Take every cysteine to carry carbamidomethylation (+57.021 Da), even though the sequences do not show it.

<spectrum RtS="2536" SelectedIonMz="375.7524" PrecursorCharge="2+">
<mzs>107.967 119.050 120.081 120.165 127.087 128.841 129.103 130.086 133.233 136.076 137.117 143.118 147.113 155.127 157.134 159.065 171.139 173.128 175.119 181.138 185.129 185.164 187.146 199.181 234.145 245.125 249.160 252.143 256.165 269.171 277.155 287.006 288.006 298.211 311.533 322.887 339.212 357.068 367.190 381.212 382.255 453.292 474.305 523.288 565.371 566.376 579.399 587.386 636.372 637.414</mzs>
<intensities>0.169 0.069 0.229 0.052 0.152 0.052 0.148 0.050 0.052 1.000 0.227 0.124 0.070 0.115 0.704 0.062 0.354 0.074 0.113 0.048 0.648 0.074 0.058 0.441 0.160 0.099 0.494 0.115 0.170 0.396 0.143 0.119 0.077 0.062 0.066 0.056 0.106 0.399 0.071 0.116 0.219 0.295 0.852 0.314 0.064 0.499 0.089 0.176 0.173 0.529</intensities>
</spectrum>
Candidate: LALALNK[+8.0142]
Estimated probability: 65%
Not ruled out: IALALNK[+8.0142] 35%
The sequence fits with Ile and with Leu.
Measured neutral mass: 749.490 Da
What each peak is for the first candidate:
| m/z | ion |
|---|---|
| 137.117 | y1-H2O |
| 155.127 | y1 |
| 157.134 | a2 |
| 185.129 | b2 |
| 252.143 | y2-NH3 |
| 256.165 | int. ALA |
| 269.171 | y2 |
| 298.211 | b3 |
| 382.255 | y3 |
| 453.292 | y4 |
| 566.376 | y5 |
| 637.414 | y6 |

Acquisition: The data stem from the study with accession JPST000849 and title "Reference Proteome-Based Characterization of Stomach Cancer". Material from Homo sapiens was analysed. Quantitative proteomic characterization of stomach (gastric) cancer cell lines using a SILAC-labelled reference proteome as an internal standard. Several gastric cancer cell lines (SNU-1, SNU-5, SNU-16, MKN-45, MKN-74) were analysed with replicates and peptide fractionation. Digestion: trypsin. Mass spectrometer: Q Exactive. Fragmentation method: HCD.